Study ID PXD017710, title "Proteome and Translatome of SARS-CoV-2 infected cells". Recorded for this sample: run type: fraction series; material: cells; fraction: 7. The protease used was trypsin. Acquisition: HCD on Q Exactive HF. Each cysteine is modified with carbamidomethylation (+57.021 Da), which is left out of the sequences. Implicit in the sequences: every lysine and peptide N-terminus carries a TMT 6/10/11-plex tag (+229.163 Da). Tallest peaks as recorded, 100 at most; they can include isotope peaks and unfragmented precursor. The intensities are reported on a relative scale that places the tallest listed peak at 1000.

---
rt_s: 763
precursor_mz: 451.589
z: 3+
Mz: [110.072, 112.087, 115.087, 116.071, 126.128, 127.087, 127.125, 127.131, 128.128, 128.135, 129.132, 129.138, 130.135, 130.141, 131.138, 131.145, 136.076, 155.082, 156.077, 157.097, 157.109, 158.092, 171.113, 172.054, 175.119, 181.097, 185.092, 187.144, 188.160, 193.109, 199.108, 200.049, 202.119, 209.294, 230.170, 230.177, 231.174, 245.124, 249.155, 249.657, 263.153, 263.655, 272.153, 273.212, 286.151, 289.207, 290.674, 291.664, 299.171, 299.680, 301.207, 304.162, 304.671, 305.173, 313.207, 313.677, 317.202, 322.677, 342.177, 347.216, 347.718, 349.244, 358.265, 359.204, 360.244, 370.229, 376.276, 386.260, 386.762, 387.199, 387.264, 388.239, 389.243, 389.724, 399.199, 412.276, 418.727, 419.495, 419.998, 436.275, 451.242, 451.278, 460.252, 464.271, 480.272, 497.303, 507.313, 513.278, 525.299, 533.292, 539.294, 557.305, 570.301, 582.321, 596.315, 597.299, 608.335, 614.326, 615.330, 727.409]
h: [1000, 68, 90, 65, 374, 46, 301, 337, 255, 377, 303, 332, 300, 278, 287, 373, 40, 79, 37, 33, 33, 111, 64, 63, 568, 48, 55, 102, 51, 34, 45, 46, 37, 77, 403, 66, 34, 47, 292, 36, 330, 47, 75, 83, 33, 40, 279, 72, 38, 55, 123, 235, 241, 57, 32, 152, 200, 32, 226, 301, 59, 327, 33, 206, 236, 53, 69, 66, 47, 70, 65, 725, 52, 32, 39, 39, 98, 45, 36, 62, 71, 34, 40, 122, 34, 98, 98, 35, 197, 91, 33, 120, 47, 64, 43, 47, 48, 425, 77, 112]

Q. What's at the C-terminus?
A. R, that is, arginine.

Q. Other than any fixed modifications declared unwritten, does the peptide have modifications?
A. No modifications to list.

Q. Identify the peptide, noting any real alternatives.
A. SAHTLGPTPSR (confidence 0.99)

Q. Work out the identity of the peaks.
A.
* 110.072 = immonium H
* 112.087 = immonium R-17
* 126.128 = tag reporter
* 127.087 = internal GP-28
* 127.125 = tag reporter
* 127.131 = tag reporter
* 128.128 = tag reporter
* 128.135 = tag reporter
* 129.132 = tag reporter
* 129.138 = tag reporter
* 130.135 = tag reporter
* 130.141 = tag reporter
* 131.138 = tag reporter
* 131.145 = tag reporter
* 155.082 = internal GP
* 157.097 = internal PS-28
* 157.109 = y1-18
* 158.092 = y1-17
* 171.113 = internal LG
* 175.119 = y1
* 181.097 = internal PT-18
* 185.092 = internal PS
* 199.108 = internal PT
* 230.170 = whole tag
* 231.174 = whole tag isotope
* 245.124 = y2-17
* 263.153 = b3(2+)
* 263.655 = b3(2+) isotope
* 289.207 = a1
* 304.671 = b4-18(2+)
* 305.173 = b4-18(2+) isotope
* 313.677 = b4(2+)
* 317.202 = b1
* 342.177 = y3-17
* 359.204 = y3
* 360.244 = a2
* 370.229 = b2-18
* 388.239 = b2
* 389.243 = b2 isotope
* 389.724 = b6-18(2+)
* 460.252 = y4
* 497.303 = a3
* 525.299 = b3
* 539.294 = y5-18
* 557.305 = y5
* 596.315 = y6-18
* 597.299 = y6-17
* 608.335 = b4-18
* 614.326 = y6
* 615.330 = y6 isotope
* 727.409 = y7